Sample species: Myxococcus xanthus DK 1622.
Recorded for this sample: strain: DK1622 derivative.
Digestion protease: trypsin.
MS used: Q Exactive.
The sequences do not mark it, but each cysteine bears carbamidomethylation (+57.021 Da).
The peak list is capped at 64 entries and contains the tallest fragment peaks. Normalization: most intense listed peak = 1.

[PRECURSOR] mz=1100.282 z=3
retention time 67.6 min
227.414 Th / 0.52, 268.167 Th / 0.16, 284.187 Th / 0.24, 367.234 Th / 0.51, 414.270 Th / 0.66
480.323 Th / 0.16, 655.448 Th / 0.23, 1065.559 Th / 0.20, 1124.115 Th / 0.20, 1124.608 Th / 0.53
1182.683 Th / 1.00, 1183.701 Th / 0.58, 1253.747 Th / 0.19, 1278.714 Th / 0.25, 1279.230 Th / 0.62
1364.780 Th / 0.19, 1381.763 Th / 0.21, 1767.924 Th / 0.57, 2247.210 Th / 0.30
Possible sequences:
* LALETNTPIVPVAVIGAEEQAPALMDLKPVAK [90%]
Modifications: none | Intensity explained: 66% | Cleavages seen: 8 of 31 | Order not shown by the fragments: L1-T7, P8-V10, P11-I15, G16-E19, P22-D26, L27-K28, P29-K32
Matched peaks: 367.234: int. VPVA | 414.270: y4 | 655.448: y6 | 1124.115: y22 2+ | 1124.608: y22 2+ iso1 | 1182.683: y11 | 1253.747: y12 | 1278.714: y25 2+ | 1364.780: y13-NH3 | 1381.763: y13 | 1767.924: y17 | 2247.210: y22